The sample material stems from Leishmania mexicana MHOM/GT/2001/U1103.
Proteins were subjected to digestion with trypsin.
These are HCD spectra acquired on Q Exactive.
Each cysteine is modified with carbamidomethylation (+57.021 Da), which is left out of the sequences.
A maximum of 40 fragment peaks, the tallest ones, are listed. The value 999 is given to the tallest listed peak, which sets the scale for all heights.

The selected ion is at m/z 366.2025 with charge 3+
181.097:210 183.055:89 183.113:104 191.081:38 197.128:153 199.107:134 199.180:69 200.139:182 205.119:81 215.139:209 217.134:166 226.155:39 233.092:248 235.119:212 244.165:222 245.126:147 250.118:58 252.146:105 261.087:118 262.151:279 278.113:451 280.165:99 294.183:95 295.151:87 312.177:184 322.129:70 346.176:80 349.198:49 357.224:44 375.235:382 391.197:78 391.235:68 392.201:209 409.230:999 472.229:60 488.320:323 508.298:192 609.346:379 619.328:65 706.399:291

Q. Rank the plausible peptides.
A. YNLPTVPHR [99%]

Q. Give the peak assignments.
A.
181.10 → internal PT-H2O
197.13 → internal VP
199.11 → internal PT
205.12 → y(3)^2
235.12 → internal PH
250.12 → a(2)
261.09 → b(2)-NH3
278.11 → b(2)
295.15 → y(2)-NH3
312.18 → y(2)
391.20 → b(3)
392.20 → y(3)-NH3
409.23 → y(3)
508.30 → y(4)
609.35 → y(5)
706.40 → y(6)